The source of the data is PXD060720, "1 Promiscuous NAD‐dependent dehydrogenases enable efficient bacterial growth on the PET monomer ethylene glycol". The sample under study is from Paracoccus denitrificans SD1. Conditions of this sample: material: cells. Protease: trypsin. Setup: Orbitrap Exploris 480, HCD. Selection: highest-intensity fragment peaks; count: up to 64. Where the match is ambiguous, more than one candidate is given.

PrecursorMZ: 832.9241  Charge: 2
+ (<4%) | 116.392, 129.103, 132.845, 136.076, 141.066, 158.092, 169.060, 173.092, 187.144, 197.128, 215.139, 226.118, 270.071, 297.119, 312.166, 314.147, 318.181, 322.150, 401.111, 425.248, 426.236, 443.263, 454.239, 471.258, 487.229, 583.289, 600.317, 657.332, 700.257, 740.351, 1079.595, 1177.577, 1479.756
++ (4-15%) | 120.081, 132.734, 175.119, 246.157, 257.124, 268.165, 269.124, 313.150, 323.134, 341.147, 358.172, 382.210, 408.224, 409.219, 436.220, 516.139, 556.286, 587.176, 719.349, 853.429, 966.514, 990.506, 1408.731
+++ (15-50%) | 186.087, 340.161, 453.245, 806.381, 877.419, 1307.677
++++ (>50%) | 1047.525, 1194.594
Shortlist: {"ANATIFGLASYFYAR": 0.99}
Modifications: none
Elemental formula: C79H113N19O21
Precursor mass error: -1.3 ppm
Bond coverage: 13 of 14
Annotated peaks: 1194.594 [y(10)], 1047.525 [y(9)], 340.161 [b(4)-H2O], 877.419 [y(7)], 186.087 [b(2)], 1307.677 [y(11)], 806.381 [y(6)], 453.245 [b(5)-H2O], 257.124 [b(3)], 358.172 [b(4)], 990.506 [y(8)], 1408.731 [y(12)], 120.081 [imm. F], 175.119 [y(1)], 556.286 [y(4)], 719.349 [y(5)], 409.219 [y(3)], 246.157 [y(2)], 341.147 [b(4)-NH3], 169.060 [b(2)-NH3], 600.317 [b(6)-H2O], 471.258 [b(5)], 215.139 [TI internal], 173.092 [AT internal], 443.263 [a(5)], 136.076 [imm. Y], 657.332 [b(7)-H2O], 187.144 [TI-CO internal], 1479.756 [y(13)], 158.092 [a(2)], 197.128 [TI-H2O internal], 1177.577 [y(10)-NH3], 318.181 [IFG internal]